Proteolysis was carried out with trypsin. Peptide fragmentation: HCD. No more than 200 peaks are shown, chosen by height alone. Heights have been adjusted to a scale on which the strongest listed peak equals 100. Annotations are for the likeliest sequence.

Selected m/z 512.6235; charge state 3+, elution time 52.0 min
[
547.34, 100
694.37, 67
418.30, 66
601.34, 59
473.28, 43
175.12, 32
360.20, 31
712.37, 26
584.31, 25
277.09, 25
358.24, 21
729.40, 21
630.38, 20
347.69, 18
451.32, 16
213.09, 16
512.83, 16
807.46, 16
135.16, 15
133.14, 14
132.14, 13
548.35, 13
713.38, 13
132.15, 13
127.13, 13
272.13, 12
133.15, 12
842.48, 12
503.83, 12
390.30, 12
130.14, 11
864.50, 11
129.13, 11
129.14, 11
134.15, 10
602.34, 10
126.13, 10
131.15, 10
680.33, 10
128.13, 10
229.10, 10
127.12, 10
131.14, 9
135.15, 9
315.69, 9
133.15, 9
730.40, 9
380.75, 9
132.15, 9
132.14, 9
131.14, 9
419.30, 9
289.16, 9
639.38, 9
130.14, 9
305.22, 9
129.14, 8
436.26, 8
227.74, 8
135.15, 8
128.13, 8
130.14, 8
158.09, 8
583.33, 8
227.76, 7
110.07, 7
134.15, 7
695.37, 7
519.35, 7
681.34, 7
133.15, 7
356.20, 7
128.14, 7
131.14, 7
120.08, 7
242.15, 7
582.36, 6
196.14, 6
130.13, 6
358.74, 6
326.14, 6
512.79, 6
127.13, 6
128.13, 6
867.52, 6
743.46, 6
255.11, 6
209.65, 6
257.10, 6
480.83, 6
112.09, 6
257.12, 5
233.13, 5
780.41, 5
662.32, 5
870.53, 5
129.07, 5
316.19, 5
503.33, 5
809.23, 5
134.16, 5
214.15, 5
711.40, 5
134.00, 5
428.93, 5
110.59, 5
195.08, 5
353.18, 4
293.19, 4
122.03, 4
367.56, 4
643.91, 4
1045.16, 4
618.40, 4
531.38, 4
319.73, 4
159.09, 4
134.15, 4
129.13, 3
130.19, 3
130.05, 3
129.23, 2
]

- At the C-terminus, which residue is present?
  Residue: arginine (R).

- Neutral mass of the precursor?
  Neutral mass = 3 × (m/z − 1.00728) = 1534.849 Da.

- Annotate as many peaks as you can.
  112.09: Imm-R-17
126.13: reporter ion
127.12: reporter ion
127.13: reporter ion
127.13: reporter ion
128.13: reporter ion
128.13: reporter ion
128.13: reporter ion
128.14: reporter ion
129.13: reporter ion
129.13: reporter ion
129.14: reporter ion
129.14: reporter ion
130.13: reporter ion
130.14: reporter ion
130.14: reporter ion
130.14: reporter ion
131.14: reporter ion
131.14: reporter ion
131.14: reporter ion
131.15: reporter ion
132.14: reporter ion
132.14: reporter ion
132.15: reporter ion
132.15: reporter ion
133.14: reporter ion
133.15: reporter ion
133.15: reporter ion
133.15: reporter ion
134.15: reporter ion
134.15: reporter ion
134.15: reporter ion
134.16: reporter ion
135.15: reporter ion
135.15: reporter ion
135.16: reporter ion
158.09: y1-17
175.12: y1
214.15: internal LQ-28
242.15: internal LQ
257.12: internal QQ
272.13: y2-17
277.09: internal EM(+15.99)
289.16: y2
305.22: intact tag
360.20: y3
390.30: a1
418.30: b1
419.30: b1+i
473.28: y4
519.35: a2
547.34: b2
548.35: b2+i
584.31: y5-17
601.34: y5
602.34: y5+i
630.38: b3-64
694.37: b3
695.37: b3+i
712.37: y6-17
713.38: y6-17+i
729.40: y6
730.40: y6+i
743.46: b4-64
807.46: b4
842.48: y7

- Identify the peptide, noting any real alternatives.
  {"(+304.21)-LEM(+15.99)LQQIANR": "99%"}

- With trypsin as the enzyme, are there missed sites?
  No site was missed.

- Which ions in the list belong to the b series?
  b1, b2, b3 and b4.

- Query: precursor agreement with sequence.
  We calculate m/z 512.6227, so the error is +1.6 ppm.

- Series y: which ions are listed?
  y1, y2, y3, y4, y5, y6 and y7.